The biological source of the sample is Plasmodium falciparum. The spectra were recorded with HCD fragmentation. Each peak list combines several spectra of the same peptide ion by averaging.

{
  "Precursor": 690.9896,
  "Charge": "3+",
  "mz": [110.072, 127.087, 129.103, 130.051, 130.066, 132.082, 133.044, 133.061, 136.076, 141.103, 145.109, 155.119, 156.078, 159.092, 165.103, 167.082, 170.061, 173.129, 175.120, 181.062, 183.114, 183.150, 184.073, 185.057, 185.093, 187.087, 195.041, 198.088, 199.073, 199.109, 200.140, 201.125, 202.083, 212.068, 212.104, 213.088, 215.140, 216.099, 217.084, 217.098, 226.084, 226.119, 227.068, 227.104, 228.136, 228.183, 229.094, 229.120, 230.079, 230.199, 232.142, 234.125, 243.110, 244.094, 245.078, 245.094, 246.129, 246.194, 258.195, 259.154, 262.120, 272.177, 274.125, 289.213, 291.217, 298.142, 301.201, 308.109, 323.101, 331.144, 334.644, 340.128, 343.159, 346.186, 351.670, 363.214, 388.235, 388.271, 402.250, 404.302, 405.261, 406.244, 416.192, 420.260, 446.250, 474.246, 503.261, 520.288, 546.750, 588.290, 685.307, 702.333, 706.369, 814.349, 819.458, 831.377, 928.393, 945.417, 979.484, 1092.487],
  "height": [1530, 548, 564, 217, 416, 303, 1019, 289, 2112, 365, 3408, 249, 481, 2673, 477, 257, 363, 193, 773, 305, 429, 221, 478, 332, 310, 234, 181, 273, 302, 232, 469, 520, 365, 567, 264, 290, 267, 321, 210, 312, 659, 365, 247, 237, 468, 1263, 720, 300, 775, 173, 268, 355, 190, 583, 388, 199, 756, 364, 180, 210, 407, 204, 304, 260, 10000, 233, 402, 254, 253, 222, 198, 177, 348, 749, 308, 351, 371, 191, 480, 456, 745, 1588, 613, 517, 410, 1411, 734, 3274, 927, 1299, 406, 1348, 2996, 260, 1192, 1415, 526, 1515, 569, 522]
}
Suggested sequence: (+144.10)-SNQNNENFC(+57.02)LWNDK(+144.10)
Probability: 99%
Other contenders: n/a
Molecular formula: C82[13C]6H131N25[15N]2O29S; Bond coverage: 13 of 13
Peak annotations:
133.044	immonium C(cam)
145.109	tag ion
159.092	immonium W
202.083	int. ND-28
216.099	int. NE-28
226.084	int. NE-18
229.094	int. NN
230.079	int. ND
232.142	b1
234.125	int. NF-28
243.110	int. NQ
244.094	int. NE
245.094	int. NE M+1
246.129	int. C(+57.02)L-28
262.120	int. NF
274.125	int. C(+57.02)L
291.217	y1
308.109	int. FC(+57.02)
346.186	b2
388.235	y2-18
406.244	y2
446.250	a3
474.246	b3
503.261	y3-17
520.288	y3
588.290	b4
702.333	b5
706.369	y4
814.349	b6-17
819.458	y5
831.377	b6
928.393	b7-17
945.417	b7
979.484	y6
1092.487	b8